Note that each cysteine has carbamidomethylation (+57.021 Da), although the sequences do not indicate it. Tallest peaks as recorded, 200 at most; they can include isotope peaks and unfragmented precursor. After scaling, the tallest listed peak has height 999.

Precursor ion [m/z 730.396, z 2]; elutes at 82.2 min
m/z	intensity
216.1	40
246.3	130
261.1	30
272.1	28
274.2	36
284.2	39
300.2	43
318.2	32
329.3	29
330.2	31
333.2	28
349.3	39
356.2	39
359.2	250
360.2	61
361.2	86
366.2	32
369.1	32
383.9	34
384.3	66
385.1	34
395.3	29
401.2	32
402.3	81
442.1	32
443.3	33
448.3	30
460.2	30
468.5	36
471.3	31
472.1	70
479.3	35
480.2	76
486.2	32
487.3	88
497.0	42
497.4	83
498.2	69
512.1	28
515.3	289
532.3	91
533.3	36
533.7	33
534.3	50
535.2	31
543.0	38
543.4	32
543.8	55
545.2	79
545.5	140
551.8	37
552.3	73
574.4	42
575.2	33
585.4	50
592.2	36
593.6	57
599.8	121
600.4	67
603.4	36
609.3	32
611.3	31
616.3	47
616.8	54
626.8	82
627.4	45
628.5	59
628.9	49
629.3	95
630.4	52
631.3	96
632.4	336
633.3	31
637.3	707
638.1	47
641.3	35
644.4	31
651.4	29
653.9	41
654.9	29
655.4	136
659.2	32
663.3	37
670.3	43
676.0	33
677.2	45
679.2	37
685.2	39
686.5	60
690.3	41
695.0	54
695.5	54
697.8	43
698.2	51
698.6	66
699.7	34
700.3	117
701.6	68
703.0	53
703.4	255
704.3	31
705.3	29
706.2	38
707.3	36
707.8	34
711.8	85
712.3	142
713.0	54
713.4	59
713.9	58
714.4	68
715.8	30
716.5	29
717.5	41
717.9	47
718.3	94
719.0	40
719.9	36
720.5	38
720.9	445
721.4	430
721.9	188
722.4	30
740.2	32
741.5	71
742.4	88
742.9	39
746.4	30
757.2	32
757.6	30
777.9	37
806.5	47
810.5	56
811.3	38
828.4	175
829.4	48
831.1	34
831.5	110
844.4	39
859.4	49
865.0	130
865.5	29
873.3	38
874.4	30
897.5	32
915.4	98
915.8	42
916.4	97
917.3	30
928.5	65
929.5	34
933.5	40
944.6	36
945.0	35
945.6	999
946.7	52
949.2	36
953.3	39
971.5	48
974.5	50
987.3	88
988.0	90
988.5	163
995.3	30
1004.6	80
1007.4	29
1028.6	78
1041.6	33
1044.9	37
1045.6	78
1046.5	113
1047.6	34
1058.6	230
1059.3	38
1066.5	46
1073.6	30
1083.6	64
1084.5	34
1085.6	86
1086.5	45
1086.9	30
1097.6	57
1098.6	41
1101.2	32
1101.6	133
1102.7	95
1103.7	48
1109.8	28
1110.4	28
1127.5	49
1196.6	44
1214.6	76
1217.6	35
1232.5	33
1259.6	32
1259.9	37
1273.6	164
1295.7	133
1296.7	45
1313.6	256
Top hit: SVSQINQASWLVK
How sure: almost certain, 99%
Chemical formula: C65H106N18O20; Monoisotopic mass: 1458.7831 Da; Explained intensity: 41%; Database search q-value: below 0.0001; Species: Prymnesium parvum; Stretches of unproven order: S1-V2
Peak labels:
y3	359.2
y4	545.5
y5	632.4
y6	703.4
y7	831.5
y8	945.6
y9	1058.6
y11	1273.6
y11 2+	637.3
b3	274.2
b4	402.3
b5	515.3
b6	629.3
b8	828.4
b9	915.4
b10	1101.6
b11	1214.6
b12	1313.6
b4-H2O	384.3
b5-H2O	497.4
b6-H2O	611.3
b9-H2O	897.5
b10-H2O	1083.6
b11-H2O	1196.6
b12-H2O	1295.7
a5	487.3
y2 or a3	246.3
precursor-H2O 2+	720.9
y3 isotope	360.2
b6 isotope	630.4
y5 isotope	633.3
y6 isotope	704.3
b8 isotope	829.4
y8 isotope	946.7
b10 isotope	1102.7

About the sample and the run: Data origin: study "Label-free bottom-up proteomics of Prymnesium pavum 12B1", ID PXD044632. The sample was obtained from Prymnesium parvum. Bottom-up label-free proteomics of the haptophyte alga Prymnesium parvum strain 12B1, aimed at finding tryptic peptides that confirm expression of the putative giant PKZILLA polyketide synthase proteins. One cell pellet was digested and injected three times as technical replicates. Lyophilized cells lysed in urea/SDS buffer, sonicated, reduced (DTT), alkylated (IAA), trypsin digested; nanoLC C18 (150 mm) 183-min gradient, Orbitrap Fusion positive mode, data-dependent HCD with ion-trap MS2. Conditions of this sample: strain: 12B1; material: lyophilized cell pellet; extract: tryptic peptides (urea/SDS lysate). Protease: trypsin. Fragmentation was carried out by CID, with Orbitrap Fusion as the instrument. Fragment m/z values are accurate only to about 0.5.